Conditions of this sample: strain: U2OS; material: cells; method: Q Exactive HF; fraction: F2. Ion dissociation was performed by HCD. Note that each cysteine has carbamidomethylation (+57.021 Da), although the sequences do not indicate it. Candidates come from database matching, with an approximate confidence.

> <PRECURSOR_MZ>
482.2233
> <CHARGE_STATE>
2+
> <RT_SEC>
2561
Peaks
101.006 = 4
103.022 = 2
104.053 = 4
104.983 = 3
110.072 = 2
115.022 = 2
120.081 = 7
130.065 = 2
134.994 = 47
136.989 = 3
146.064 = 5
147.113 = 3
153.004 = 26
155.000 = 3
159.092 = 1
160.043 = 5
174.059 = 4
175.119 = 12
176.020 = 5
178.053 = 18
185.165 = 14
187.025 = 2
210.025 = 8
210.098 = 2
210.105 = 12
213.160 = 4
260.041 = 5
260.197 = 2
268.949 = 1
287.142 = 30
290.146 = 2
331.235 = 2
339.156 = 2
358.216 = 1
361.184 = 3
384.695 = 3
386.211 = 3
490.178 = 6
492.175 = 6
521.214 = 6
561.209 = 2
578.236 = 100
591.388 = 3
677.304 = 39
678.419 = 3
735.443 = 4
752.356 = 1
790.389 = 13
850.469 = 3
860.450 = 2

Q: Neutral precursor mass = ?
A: Evaluating 2 × (m/z − 1.00728) gives 962.432 Da.

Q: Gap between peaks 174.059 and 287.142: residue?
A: Gap 113.083: leucine or isoleucine (L/I), residue mass 113.084.

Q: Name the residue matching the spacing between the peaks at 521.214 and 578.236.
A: The gap is 57.022, which matches glycine (G), residue mass 57.021.

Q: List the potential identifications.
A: [Acetyl]-MLVGCADR (secure, 99%)

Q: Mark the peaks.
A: [(104.053, "imm. M"), (146.064, "a1"), (174.059, "b1"), (175.119, "y1"), (185.165, "int. LV-28"), (213.160, "int. LV"), (287.142, "b2"), (290.146, "y2"), (339.156, "y6^2+"), (358.216, "a3"), (361.184, "y3"), (386.211, "b3"), (521.214, "y4"), (561.209, "y5-17"), (578.236, "y5"), (677.304, "y6"), (790.389, "y7")]

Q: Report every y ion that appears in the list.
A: y1, y2, y3, y4, y5, y6 and y7.

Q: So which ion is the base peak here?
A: The peak at m/z 578.236 belongs to y5, i.e. the last 5 residues (GCADR), charge 1+.